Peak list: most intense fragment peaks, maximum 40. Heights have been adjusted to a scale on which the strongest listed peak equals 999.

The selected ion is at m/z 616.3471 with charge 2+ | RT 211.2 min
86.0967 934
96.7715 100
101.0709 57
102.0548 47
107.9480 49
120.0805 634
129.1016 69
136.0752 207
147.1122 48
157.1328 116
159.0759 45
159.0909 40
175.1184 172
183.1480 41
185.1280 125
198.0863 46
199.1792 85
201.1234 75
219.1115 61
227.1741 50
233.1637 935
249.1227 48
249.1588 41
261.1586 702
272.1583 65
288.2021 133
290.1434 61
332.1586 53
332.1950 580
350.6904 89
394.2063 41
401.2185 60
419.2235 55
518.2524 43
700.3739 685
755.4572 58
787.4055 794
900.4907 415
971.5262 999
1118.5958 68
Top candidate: LFALSPWELR, confident
Elemental formula: C60H90N14O14
Share of listed intensity explained: 87%
Backbone bonds with an ion: 7 of 9
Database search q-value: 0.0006
Peak identities:
y8 971.5262
a2 233.1637
imm. L/I 86.0967
y6 787.4055
b2 261.1586
y5 700.3739
imm. F 120.0805
b3 332.1950
y7 900.4907
y1 175.1184
y2 288.2021
internal AL 185.1280
internal AL-CO 157.1328
y5(2+) 350.6904
internal LS 201.1234
y9 1118.5958
internal ALS 272.1583
internal FA 219.1115
internal FALS 419.2235
imm. E 102.0548
y6(2+) 394.2063
imm. W 159.0909

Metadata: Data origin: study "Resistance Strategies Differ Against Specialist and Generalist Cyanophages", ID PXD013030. Recorded for this sample: organism: Synechococcus; treatment: cyanophage infection. Peptides were generated by digestion with trypsin. Acquisition: HCD on Q Exactive.